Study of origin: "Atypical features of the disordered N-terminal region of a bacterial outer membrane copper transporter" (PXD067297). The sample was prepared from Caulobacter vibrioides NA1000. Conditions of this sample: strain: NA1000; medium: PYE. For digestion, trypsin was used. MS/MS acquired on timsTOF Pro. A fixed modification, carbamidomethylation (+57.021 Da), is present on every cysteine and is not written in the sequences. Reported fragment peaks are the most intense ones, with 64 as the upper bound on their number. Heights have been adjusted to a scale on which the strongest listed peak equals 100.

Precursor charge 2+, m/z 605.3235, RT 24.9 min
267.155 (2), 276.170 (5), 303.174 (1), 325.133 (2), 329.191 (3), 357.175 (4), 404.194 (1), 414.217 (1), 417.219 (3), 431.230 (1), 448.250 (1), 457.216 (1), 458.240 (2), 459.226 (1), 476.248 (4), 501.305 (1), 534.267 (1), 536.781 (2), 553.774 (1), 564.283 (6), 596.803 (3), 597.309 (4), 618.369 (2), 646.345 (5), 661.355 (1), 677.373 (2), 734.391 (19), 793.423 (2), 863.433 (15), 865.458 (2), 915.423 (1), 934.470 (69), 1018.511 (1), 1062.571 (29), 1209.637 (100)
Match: FKAEGLFNQR
Confidence: 0.99
Mods: none
Elemental formula: C55H84N16O15
Calculated mass: 1208.6302 Da
Share of listed intensity explained: 92%
Cleavages seen: 8 of 9
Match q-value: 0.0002
Protein match: TonB-dependent outer membrane receptor (CCNA_01695, A0A0H3C771)
Protein positions: 351-360
Organism: Caulobacter vibrioides
Assignments: y2 303.174; y3 417.219; y4 564.283; y5 677.373; y6 734.391; y7 863.433; y8 934.470; y9 1062.571; b2 276.170; b4 476.248; b6 646.345; b7 793.423; b3-H2O 329.191; b4-H2O 458.240; b4-NH3 459.226; b9-NH3 1018.511; a4 448.250; prec-NH3++ 596.803; prec 1209.637; prec-NH3++ 13C 597.309